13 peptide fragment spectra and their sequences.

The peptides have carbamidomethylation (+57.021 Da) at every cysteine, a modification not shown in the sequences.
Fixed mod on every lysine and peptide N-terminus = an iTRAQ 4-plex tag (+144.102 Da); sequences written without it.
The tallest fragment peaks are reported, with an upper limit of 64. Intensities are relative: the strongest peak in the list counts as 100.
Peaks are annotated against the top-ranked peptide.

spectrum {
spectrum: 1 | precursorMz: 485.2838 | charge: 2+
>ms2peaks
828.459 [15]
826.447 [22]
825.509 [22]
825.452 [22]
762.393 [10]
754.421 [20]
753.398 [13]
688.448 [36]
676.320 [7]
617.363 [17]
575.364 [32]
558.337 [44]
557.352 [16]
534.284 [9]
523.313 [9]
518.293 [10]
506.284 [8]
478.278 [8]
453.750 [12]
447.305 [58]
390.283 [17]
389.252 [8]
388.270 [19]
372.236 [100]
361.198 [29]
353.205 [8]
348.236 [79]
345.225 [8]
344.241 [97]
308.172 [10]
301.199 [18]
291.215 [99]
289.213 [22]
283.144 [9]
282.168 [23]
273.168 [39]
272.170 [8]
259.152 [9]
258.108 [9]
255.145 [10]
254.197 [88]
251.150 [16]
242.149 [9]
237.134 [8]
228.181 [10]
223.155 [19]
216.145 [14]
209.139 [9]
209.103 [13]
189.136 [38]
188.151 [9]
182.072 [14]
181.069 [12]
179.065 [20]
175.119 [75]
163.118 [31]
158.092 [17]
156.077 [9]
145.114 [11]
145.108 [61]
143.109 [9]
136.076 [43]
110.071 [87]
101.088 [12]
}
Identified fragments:
mz,ion
110.071,imm H
145.108,tag ion
158.092,y1-17
175.119,y1
188.151,a1
216.145,b1
353.205,b2
389.252,y3
518.293,y4
617.363,y5
754.421,y6
Suggested sequence: AHVETLR - 99%
Bond coverage: 5 of 6
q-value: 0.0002
Protein's organism: Bos taurus

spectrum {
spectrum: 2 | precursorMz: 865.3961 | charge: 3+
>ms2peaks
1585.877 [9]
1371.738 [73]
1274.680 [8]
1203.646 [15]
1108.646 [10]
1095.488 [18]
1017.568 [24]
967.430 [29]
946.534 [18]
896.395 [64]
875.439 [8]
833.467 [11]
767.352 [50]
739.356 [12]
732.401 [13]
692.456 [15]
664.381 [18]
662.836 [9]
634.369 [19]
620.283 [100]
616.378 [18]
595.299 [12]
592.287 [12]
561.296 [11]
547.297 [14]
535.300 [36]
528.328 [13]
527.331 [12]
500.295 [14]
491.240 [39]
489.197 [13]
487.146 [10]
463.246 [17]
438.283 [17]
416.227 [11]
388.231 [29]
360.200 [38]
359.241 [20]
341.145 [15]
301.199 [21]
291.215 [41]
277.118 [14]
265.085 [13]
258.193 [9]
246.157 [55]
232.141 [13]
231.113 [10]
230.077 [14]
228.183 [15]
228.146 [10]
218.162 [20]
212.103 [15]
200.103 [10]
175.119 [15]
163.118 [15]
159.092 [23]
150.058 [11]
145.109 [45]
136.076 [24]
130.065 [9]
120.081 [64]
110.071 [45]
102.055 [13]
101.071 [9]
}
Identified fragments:
mz,ion
101.071,imm Q
102.055,imm E
120.081,imm F
145.109,tag ion
150.058,y1
232.141,b1
265.085,y2
341.145,internal PNE
360.200,b2
463.246,a3
491.240,b3
535.300,internal FKD
592.287,a4
620.283,b4
634.369,internal VFKD
739.356,a5
767.352,b5
896.395,b6
967.430,b7
1095.488,b8
Suggested sequence: SQMEFEAQVFKDPNEFNDM - 99%
Bond coverage: 10 of 18
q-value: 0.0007
Protein's organism: Mus musculus

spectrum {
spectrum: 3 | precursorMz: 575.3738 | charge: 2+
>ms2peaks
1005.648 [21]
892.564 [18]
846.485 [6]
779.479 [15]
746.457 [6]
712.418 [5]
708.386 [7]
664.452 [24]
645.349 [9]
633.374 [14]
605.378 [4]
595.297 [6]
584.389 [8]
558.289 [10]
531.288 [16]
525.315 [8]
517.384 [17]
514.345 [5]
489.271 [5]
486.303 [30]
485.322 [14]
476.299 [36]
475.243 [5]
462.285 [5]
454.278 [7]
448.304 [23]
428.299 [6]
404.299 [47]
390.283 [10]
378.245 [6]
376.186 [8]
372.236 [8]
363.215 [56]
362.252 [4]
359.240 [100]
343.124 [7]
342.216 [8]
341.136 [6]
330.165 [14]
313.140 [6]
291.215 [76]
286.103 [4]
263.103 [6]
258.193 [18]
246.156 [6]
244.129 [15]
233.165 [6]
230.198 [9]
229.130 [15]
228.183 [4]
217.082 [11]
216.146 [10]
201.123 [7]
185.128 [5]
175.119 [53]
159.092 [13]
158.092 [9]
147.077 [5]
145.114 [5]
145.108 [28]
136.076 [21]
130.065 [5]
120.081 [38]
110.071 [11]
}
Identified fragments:
mz,ion
120.081,imm F
145.108,tag ion
230.198,a1
258.193,b1
291.215,y1
376.186,internal LDF
404.299,y2
486.303,b3
489.271,internal LDFI
517.384,y3
605.378,a4
633.374,b4
664.452,y4
746.457,b5
779.479,y5
892.564,y6
Suggested sequence: LLDFILK - 85%; something unlisted - 15%
Bond coverage: 6 of 6

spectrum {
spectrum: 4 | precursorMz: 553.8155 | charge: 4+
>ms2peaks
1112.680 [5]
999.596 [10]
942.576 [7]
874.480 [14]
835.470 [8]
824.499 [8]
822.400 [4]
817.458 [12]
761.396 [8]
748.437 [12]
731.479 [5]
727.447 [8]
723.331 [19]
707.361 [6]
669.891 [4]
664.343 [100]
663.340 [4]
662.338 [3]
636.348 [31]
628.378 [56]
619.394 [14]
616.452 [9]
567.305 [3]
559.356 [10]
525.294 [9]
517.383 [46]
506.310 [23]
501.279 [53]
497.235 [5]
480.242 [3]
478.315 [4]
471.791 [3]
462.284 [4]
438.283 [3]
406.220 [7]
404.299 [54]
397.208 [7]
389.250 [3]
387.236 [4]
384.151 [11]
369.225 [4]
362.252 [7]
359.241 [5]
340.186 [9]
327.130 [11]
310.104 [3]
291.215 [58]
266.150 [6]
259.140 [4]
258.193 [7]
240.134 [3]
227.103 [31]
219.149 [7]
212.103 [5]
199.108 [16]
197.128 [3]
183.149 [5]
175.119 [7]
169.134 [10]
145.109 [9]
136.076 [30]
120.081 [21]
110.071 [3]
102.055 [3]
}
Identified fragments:
mz,ion
102.055,imm E
136.076,imm Y
145.109,tag ion
199.108,internal PE-28
212.103,internal PN
227.103,internal PE
258.193,b1
291.215,y1
327.130,internal PND
340.186,internal IPE
359.241,a2
369.225,b2-18
384.151,internal GPND
387.236,b2
397.208,internal PELG
404.299,y2
471.791,y7(2+)
501.279,b3
517.383,y3
616.452,y4
636.348,a4
664.343,b4
669.891,y11(2+)
731.479,y5
761.396,b5
874.480,b6
942.576,y7
999.596,y8
1112.680,y9
Suggested sequence: LENYPIPELGPNDVLLK - 99%
Bond coverage: 14 of 16
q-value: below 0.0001
Protein's organism: Mus musculus

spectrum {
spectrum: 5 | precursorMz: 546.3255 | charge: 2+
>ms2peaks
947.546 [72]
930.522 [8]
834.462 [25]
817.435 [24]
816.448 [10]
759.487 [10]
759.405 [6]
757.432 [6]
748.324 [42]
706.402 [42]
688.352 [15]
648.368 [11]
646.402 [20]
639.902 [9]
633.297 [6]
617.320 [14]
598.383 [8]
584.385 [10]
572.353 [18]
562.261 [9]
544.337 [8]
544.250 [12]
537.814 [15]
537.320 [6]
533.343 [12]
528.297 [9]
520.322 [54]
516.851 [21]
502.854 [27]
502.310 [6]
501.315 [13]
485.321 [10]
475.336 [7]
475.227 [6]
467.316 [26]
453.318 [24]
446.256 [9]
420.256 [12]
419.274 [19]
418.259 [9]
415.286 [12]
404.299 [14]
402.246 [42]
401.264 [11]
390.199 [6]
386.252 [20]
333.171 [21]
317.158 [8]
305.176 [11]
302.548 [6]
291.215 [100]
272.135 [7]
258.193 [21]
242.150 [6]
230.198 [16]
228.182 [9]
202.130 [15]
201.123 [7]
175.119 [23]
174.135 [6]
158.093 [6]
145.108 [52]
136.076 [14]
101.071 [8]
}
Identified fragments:
mz,ion
145.108,tag ion
174.135,a1
202.130,b1
291.215,y1
305.176,a2
333.171,b2
404.299,y2
418.259,a3
446.256,b3
475.336,y3
537.320,precursor-18(2+)
537.814,precursor-17(2+)
572.353,y4-17
617.320,b5
646.402,y5
688.352,b6
759.487,y6
Suggested sequence: GMLGNAIK - 99%
Bond coverage: 6 of 7
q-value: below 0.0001

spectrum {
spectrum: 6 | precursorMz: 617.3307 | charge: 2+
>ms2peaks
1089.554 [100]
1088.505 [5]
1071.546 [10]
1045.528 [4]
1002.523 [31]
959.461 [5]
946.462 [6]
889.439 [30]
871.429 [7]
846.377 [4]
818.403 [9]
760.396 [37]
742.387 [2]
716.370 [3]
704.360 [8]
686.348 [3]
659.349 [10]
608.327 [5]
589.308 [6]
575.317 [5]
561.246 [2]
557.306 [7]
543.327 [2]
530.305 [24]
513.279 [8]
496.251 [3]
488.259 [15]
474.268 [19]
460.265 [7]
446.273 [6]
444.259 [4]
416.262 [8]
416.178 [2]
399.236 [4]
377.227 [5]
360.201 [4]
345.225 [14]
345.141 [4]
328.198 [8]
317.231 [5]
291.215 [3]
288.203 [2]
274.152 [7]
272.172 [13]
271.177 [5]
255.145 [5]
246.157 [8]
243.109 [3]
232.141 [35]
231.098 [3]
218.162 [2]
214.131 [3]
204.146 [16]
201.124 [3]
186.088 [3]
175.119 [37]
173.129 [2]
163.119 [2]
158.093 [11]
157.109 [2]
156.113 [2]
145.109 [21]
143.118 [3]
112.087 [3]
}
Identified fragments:
mz,ion
112.087,imm R-17
145.109,tag ion
157.109,y1-18
158.093,y1-17
175.119,y1
186.088,internal NA
204.146,a1
231.098,internal ET
232.141,b1
243.109,internal NAG
271.177,y2-17
288.203,y2
317.231,a2
328.198,y3-17
345.141,internal TEN
345.225,b2
399.236,y4-17
416.178,internal TENA
416.262,y4
446.273,a3
474.268,b3
513.279,y5-17
530.305,y5
557.306,b4-18
575.317,b4
608.327,precursor-18(2+)
659.349,y6
686.348,b5-18
704.360,b5
742.387,y7-18
760.396,y7
818.403,b6
871.429,b7-18
889.439,b7
946.462,b8
1002.523,y9
Suggested sequence: SLETENAGLR - 99%
Bond coverage: 9 of 9
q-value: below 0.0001
Protein's organism: Mus musculus

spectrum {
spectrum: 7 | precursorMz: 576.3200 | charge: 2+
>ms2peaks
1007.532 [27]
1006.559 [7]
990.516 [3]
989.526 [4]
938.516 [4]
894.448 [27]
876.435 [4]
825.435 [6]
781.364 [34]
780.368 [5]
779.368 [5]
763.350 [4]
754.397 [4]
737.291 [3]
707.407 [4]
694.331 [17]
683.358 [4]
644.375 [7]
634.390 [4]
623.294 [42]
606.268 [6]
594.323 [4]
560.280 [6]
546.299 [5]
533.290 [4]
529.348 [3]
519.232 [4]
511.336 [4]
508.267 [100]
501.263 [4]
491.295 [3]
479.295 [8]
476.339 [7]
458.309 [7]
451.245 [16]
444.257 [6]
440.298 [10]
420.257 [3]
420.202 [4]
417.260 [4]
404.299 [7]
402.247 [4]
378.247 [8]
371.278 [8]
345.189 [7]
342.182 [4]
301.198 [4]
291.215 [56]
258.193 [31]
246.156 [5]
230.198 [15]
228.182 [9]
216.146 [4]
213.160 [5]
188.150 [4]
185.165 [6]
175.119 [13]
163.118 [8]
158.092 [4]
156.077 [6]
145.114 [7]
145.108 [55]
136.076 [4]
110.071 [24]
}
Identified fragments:
mz,ion
145.108,tag ion
291.215,y1
402.247,y2-18
420.202,b3
420.257,y2
491.295,y3
533.290,b4
Suggested sequence: SGMLQAEK - 90%
Bond coverage: 5 of 7
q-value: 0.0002
Protein's organism: Mus musculus

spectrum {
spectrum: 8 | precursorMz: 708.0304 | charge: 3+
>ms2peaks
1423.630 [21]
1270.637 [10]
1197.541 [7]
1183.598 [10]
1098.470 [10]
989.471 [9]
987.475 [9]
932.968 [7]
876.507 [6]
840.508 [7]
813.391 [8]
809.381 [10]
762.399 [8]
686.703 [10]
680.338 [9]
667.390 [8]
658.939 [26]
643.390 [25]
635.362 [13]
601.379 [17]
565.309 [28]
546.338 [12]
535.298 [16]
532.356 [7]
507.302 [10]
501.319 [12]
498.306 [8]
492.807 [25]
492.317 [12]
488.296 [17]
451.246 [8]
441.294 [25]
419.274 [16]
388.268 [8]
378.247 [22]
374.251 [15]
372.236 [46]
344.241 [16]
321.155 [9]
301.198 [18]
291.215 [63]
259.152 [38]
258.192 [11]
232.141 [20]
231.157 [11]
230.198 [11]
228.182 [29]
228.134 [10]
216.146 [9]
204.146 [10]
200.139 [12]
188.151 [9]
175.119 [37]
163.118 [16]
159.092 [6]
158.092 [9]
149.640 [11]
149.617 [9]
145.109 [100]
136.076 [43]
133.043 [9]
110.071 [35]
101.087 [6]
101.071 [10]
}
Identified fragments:
mz,ion
101.071,imm Q
136.076,imm Y
145.109,tag ion
231.157,a1
259.152,b1
291.215,y1
344.241,a2
372.236,b2
374.251,y2-64
488.296,y3-64
507.302,a3
535.298,b3
601.379,y4-64
686.703,precursor-64(3+)
813.391,b5
Suggested sequence: NLYYDEDQKLNM(ox)K - 90%
Bond coverage: 5 of 12
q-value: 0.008

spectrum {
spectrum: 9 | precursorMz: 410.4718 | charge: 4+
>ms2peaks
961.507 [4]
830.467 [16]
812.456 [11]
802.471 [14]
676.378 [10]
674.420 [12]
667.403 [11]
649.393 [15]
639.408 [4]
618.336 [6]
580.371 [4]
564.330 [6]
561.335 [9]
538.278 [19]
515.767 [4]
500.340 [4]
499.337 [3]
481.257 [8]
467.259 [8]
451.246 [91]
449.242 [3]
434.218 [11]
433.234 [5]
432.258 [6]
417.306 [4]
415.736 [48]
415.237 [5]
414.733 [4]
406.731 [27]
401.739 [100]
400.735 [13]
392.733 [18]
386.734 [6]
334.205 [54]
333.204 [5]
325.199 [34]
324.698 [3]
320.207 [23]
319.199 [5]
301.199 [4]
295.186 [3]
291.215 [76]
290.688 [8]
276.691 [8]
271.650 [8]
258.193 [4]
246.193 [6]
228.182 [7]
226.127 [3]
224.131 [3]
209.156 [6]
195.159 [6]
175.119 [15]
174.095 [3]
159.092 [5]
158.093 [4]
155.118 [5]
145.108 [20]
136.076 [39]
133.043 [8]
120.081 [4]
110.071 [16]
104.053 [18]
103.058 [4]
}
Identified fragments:
mz,ion
104.053,imm M
133.043,imm C(cam)
136.076,imm Y
145.108,tag ion
209.156,b1(2+)
226.127,y2(2+)
290.688,b2(2+)
291.215,y1
325.199,b3-18(2+)
334.205,b3(2+)
406.731,b4-18(2+)
415.736,b4(2+)
417.306,b1
433.234,y2-18
434.218,y2-17
451.246,y2
481.257,b5(2+)
538.278,b6(2+)
564.330,y3
580.371,b2
639.408,a3
649.393,b3-18
667.403,b3
802.471,a4
812.456,b4-18
830.467,b4
961.507,b5
Suggested sequence: KYSYMNICK - 99%
Bond coverage: 8 of 8
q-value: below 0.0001
Protein's organism: Mus musculus

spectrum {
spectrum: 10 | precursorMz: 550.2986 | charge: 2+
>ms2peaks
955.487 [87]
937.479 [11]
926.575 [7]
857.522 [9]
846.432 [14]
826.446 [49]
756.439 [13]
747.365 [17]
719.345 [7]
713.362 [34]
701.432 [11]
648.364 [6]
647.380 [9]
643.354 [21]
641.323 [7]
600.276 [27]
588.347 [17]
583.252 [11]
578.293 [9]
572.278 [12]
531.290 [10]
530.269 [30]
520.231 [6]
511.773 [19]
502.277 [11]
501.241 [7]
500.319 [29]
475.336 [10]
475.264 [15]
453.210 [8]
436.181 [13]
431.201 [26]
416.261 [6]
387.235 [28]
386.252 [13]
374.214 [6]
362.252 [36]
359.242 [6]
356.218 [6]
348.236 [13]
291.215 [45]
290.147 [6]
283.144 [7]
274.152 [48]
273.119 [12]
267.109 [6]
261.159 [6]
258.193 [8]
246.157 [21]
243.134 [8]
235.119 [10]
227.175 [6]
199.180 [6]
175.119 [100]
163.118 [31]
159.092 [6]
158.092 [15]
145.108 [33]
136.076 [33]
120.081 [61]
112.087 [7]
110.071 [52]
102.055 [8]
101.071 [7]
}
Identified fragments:
mz,ion
102.055,imm E
112.087,imm R-17
120.081,imm F
136.076,imm Y
145.108,tag ion
158.092,y1-17
175.119,y1
199.180,internal IL-28
227.175,internal IL
246.157,a1
261.159,internal LF
273.119,y2-17
274.152,b1
290.147,y2
359.242,a2
387.235,b2
436.181,y3-17
453.210,y3
500.319,b3
583.252,y4-17
600.276,y4
647.380,b4
713.362,y5
826.446,y6
Suggested sequence: EILFYDR - 99%
Bond coverage: 6 of 6
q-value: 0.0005
Protein's organism: Mus musculus

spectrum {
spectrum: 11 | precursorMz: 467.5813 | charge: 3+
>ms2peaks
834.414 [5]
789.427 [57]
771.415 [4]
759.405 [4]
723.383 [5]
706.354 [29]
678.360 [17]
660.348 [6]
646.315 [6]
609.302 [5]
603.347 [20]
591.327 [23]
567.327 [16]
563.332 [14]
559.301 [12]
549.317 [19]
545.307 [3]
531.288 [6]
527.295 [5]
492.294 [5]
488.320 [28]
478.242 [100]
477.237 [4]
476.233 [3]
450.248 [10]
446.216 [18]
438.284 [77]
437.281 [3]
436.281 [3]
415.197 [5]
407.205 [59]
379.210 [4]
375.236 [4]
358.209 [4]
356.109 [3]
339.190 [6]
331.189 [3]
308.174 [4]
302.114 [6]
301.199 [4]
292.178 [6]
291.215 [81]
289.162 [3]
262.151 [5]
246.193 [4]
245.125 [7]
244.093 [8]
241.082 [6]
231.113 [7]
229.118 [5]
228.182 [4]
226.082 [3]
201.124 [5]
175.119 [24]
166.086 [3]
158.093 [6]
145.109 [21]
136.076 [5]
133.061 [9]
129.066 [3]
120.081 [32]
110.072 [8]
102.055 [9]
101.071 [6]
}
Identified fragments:
mz,ion
101.071,imm Q
102.055,imm E
120.081,imm F
145.109,tag ion
201.124,internal ID-28
229.118,internal ID
244.093,internal DQ
291.215,y1
292.178,b1
339.190,y4-18(2+)
379.210,a2
407.205,b2
438.284,y2
450.248,a3
478.242,b3
549.317,y3-18
563.332,a4
567.327,y3
591.327,b4
678.360,y4-17
706.354,b5
834.414,b6
Suggested sequence: FDAIDQEFK - 99%
Bond coverage: 8 of 8
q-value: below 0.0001
Protein's organism: Mus musculus

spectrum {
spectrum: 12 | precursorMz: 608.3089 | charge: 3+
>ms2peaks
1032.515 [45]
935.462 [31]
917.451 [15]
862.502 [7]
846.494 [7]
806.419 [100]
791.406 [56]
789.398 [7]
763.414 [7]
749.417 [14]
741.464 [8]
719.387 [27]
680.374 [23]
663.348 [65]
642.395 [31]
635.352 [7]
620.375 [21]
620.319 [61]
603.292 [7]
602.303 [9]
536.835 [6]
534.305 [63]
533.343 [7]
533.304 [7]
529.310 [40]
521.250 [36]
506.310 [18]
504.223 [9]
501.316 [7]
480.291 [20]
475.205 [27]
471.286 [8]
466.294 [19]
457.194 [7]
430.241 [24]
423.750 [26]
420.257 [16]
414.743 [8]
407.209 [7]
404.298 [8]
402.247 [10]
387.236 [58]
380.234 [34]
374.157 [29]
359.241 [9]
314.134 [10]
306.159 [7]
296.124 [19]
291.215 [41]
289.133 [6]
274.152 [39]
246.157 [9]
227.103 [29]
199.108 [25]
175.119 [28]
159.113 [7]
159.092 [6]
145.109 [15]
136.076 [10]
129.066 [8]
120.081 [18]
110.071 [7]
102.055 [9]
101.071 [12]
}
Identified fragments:
mz,ion
101.071,imm Q
102.055,imm E
120.081,imm F
145.109,tag ion
175.119,y1
199.108,internal PE-28
227.103,internal PE
246.157,a1
274.152,b1
289.133,y2-17
296.124,internal PES-18
306.159,y2
314.134,internal PES
359.241,a2
387.236,b2
407.209,y3
504.223,y4-17
506.310,a3
521.250,y4
534.305,b3
602.303,precursor-18(3+)
603.292,y5-17
620.319,y5
635.352,a4
663.348,b4
719.387,y6
763.414,a5
789.398,y7-17
791.406,b5
806.419,y7
917.451,y8-18
935.462,y8
1032.515,y9
Suggested sequence: EIFEQPESVVNTMR - 99%
Bond coverage: 13 of 13
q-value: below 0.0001
Protein's organism: Mus musculus

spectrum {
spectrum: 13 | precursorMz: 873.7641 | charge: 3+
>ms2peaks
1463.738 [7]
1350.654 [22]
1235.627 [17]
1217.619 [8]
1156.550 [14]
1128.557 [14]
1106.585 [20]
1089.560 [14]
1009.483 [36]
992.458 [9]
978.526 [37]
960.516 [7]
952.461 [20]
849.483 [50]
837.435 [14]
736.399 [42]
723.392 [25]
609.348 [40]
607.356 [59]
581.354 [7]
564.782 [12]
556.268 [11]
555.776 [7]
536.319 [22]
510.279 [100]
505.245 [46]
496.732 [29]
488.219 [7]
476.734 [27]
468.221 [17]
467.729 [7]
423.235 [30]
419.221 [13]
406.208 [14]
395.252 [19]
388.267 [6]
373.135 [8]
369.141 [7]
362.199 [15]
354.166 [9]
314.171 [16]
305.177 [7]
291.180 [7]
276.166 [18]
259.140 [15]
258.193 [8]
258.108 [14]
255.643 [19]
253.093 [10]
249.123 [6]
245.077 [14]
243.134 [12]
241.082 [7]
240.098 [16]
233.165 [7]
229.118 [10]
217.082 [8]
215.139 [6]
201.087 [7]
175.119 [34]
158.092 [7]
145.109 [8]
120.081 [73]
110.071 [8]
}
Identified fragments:
mz,ion
110.071,imm H
120.081,imm F
145.109,tag ion
158.092,y1-17
175.119,y1
201.087,internal EA
215.139,internal EL-28
217.082,internal DE-28
229.118,internal LD
240.098,internal EQ-18
243.134,internal EL
245.077,internal DE
249.123,internal FT
253.093,internal HD
255.643,b3(2+)
258.108,internal EQ
258.193,b1
259.140,y2-17
276.166,y2
305.177,b4(2+)
314.171,internal LEA
362.199,b5(2+)
373.135,internal DEQ
395.252,b2
406.208,y3-17
419.221,b6(2+)
423.235,y3
467.729,b7-18(2+)
468.221,b7-17(2+)
476.734,b7(2+)
496.732,b8-17(2+)
505.245,b8(2+)
510.279,b3
536.319,y4
581.354,a4
607.356,y5
609.348,b4
723.392,b5
736.399,y6
837.435,b6
849.483,y7
952.461,b7
960.516,y8-18
978.526,y8
992.458,b8-17
1009.483,b8
1089.560,y9-17
1106.585,y9
1128.557,a9
1156.550,b9
1217.619,y10-18
1235.627,y10
1350.654,y11
1463.738,y12
Suggested sequence: LHDVNNDGFLDEQELEALFTR - 99%
Bond coverage: 20 of 20
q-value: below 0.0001
Protein's organism: Mus musculus

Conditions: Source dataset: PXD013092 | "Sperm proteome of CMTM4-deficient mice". The sample was sourced from Mus musculus. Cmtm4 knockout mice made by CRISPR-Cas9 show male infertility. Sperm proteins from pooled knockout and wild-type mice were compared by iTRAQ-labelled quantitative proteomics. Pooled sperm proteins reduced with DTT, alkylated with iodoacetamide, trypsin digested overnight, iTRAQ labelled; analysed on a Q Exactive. Sample details: material: sperm; itraq mix: Cmtm4 knockout and wild type. The sample was digested using trypsin. The instrument in this experiment was Q Exactive.